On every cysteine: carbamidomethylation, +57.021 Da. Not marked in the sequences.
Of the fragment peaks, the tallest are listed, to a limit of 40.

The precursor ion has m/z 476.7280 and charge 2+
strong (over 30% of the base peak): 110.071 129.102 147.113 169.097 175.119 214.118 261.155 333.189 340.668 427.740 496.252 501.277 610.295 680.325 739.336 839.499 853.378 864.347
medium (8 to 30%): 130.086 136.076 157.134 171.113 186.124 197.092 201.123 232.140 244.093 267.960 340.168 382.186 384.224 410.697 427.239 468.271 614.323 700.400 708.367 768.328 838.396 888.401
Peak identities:
136.076  imm. Y
175.119  y1
186.124  a2
197.092  b2-NH3
214.118  b2
232.140  y2
333.189  y3
496.252  y4
610.295  y5
739.336  y6
853.378  y7
Possible identities:
#1 VNENYTGR (0.99)
Molecular formula: C39H61N13O15 | Theoretical neutral mass: 951.4410 Da | Cleavages seen: 7 of 7

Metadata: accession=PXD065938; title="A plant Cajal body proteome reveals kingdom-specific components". This one is from Nicotiana benthamiana. Sample details: material: leaf nuclear fractions and isolated Cajal bodies; extract: fluorescence-activated sorted nuclei and particles, crosslink reversed; method: label-free, Orbitrap Exploris 480, top20 HCD; pooled peak list. The sample was digested using trypsin. The peak lists were processed by MaxQuant, which moves fragments of known charge to their 1+ m/z.